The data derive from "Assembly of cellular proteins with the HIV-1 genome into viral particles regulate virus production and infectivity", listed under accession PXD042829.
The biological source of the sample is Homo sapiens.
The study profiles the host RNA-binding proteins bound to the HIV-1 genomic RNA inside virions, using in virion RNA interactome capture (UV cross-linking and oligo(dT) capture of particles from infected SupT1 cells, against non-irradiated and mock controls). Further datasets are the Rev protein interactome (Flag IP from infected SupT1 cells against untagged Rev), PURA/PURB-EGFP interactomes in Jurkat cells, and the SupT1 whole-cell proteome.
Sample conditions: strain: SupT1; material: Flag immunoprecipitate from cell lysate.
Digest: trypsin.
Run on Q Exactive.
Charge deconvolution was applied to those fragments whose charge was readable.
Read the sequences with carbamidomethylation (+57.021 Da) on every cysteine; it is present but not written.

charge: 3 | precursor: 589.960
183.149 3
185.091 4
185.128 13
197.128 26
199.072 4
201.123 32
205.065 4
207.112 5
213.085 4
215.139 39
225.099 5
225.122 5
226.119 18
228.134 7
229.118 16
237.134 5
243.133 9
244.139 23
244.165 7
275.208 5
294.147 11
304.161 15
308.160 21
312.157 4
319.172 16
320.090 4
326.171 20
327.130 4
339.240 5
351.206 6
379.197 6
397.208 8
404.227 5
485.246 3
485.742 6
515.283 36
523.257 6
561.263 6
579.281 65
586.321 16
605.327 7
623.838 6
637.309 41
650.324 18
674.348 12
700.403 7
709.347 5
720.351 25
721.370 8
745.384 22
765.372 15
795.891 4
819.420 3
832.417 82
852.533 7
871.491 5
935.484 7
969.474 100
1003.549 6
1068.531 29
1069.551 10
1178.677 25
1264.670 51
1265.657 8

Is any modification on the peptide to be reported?
Yes, the peptide has oxidation on M4.

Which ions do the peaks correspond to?
185.128 b2; 304.161 y2; 312.157 int(DPV); 320.090 int(GM[+15.9949]D); 485.246 y8^2+; 561.263 y4; 674.348 y5; 745.384 y6; 832.417 y7; 969.474 y8; 1264.670 y11

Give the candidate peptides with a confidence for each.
{"IAGM[+15.9949]DPVVHSALQEER": "99%"}

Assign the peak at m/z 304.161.
The peak at m/z 304.161 is the ion y2, which here means the last 2 residues (ER), charge 1+.